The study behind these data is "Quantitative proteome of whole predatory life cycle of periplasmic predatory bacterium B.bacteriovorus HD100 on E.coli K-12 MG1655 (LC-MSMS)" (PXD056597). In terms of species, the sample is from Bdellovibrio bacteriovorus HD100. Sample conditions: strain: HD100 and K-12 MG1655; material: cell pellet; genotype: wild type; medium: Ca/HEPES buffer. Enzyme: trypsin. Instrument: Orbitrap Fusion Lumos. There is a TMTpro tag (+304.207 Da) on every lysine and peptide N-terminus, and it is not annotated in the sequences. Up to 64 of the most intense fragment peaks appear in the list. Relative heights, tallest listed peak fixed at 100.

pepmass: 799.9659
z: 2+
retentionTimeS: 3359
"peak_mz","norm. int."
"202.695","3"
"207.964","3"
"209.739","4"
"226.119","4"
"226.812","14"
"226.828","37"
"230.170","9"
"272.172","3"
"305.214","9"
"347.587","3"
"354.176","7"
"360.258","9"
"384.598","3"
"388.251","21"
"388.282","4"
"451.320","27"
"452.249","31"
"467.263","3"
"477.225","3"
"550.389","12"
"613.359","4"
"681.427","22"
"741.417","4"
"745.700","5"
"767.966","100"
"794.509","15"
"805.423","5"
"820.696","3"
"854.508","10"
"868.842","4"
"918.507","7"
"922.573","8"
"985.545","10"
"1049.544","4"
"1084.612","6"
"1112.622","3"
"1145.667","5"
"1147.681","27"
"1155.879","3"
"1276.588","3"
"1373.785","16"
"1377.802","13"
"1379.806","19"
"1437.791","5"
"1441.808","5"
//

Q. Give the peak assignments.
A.
  451.320 y1
  550.389 y2
  681.427 y3
  794.509 y4
  922.573 y5
  1147.681 y7
  452.249 b1
  805.423 b4
  918.507 b5
  1049.544 b6
  613.359 b3-CH4SO
  741.417 b4-CH4SO
  854.508 b5-CH4SO
  985.545 b6-CH4SO
  1084.612 b7-CH4SO
  767.966 precursor-CH4SO²⁺
  354.176 internal PQQ
  467.263 internal PQQI
  305.214 whole tag

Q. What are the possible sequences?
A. M[Oxidation]PQQIMVK 0.99

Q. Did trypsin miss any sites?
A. No missed sites.

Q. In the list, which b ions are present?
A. b1, b4, b5 and b6.

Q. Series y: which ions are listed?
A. y1, y2, y3, y4, y5 and y7.